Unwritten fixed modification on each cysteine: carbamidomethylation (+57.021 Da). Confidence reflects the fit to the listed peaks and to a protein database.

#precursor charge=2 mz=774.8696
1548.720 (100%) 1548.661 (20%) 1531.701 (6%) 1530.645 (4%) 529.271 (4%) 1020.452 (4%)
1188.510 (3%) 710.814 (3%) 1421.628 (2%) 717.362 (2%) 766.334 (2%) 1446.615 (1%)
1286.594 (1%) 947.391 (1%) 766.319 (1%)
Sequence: RGTVN(+0.98)GMDDRNNAK
Posterior probability: 55%
Precursor neutral mass: 1547.725 Da
Identified fragments:
- b5+, 529.271
- y6+, 717.362
- precursor-NH3++, 766.334
- b9+, 947.391
- y9+, 1020.452
- precursor+, 1548.720

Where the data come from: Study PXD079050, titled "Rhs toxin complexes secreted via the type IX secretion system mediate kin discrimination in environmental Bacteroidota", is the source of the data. The origin of the sample is Chryseobacterium nematophagum. Sample conditions: material: culture supernatant (secreted proteins); time: overnight culture; extract: TCA precipitation. Digestion was done with trypsin. Recorded on timsTOF HT.